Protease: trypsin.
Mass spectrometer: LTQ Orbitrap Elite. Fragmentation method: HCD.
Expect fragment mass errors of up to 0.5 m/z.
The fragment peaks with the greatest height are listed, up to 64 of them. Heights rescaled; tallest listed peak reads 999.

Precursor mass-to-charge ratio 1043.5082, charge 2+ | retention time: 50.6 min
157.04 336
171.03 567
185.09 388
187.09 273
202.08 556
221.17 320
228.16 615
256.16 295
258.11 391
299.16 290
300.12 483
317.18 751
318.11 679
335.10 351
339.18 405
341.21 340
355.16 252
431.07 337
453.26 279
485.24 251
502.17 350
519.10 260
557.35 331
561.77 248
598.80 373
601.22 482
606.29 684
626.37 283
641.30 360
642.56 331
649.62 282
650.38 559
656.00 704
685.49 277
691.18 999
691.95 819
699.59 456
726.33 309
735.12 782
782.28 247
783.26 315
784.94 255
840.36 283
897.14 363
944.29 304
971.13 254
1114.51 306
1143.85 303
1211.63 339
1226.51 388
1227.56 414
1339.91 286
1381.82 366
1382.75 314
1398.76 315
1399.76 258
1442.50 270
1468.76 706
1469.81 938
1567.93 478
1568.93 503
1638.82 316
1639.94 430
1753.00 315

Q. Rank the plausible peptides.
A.
- AVSPAVTNADHYLEVALNSD	secure

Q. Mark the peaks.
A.
ion	m/z
y2	221.17
y3	335.10
y5	519.10
b2	171.03
b3	258.11
b4	355.16
b7	626.37
b12	1226.51
b13	1339.91
b14	1468.76
b15	1567.93
b16	1638.82
y13-H2O	1442.50
b15 M+1	1568.93

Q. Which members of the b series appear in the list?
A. b2, b3, b4, b7, b12, b13, b14, b15 and b16.

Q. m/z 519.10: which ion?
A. It is y5 at m/z 519.10: the last 5 residues (ALNSD), charge 1+.